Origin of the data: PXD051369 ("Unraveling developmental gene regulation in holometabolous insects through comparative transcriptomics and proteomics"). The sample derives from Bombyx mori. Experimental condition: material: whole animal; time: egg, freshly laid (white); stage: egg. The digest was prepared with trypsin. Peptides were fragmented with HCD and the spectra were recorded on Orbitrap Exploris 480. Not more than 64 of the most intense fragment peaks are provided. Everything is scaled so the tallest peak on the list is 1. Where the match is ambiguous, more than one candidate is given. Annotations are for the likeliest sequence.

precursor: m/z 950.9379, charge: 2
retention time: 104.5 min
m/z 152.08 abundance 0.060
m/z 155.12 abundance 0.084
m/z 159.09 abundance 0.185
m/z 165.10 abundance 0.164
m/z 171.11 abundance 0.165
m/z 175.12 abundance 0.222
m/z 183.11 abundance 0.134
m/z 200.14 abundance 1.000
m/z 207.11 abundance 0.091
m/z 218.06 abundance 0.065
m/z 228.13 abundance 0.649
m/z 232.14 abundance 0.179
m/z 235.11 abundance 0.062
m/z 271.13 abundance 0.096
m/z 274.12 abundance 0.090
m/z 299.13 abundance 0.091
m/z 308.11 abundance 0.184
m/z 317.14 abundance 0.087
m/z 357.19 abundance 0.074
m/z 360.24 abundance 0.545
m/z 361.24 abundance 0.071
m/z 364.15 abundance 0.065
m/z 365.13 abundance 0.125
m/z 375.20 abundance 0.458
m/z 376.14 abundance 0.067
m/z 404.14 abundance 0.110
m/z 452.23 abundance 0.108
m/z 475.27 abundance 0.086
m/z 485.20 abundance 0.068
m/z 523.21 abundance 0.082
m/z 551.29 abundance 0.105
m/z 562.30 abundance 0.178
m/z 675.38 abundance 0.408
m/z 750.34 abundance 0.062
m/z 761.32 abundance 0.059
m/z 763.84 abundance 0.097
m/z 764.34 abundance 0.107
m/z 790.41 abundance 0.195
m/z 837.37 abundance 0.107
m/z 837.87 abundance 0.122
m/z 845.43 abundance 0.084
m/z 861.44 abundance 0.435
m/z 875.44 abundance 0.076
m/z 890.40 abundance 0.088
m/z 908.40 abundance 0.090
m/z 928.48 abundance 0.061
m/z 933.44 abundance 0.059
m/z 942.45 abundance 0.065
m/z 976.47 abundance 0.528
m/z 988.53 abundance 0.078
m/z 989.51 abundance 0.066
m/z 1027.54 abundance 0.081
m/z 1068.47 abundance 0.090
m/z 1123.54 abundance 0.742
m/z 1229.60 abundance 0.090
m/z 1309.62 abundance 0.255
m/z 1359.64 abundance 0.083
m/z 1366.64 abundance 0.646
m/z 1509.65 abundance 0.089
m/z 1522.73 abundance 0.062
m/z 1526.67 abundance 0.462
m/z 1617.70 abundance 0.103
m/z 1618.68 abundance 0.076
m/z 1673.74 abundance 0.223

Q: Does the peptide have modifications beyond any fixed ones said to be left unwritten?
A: Yep: carbamidomethylation on C4.

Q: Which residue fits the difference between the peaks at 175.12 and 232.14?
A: The two peaks differ by 57.02; this matches glycine (G), residue mass 57.02.

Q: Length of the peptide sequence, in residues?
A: 16 residues long.

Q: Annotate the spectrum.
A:
| m/z | ion |
|---|---|
| 175.12 | y1 |
| 232.14 | y2 |
| 360.24 | y3 |
| 475.27 | y4 |
| 562.30 | y5 |
| 675.38 | y6 |
| 790.41 | y7 |
| 861.44 | y8 |
| 976.47 | y9 |
| 1123.54 | y10 |
| 1309.62 | y11 |
| 1366.64 | y12 |
| 1526.67 | y13 |
| 763.84 | y13++ |
| 1673.74 | y14 |
| 837.37 | y14++ |
| 228.13 | b2 |
| 375.20 | b3 |
| 1509.65 | y13-NH3 |
| 357.19 | b3-H2O |
| 200.14 | a2 |
| 218.06 | int(C[Carbamidomethyl]G) |
| 308.11 | int(FC[Carbamidomethyl]) |
| 365.13 | int(FC[Carbamidomethyl]G) |
| 404.14 | int(C[Carbamidomethyl]GW) |
| 159.09 | imm. W |
| 764.34 | y13++ iso1 |
| 837.87 | y14++ iso1 |

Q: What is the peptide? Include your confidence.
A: NLFC[Carbamidomethyl]GWFDADLSDKGR
Certainty: 99%
Other possibilities: none close

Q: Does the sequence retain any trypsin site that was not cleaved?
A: The number of missed sites is 1: after K14.

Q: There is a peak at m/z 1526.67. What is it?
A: The peak at m/z 1526.67 is y13: the last 13 residues (CGWFDADLSDKGR), charge 1+.

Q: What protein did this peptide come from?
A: Phosphoglycerate mutase (PGLYM, Q3S2I9), residues 21 to 36.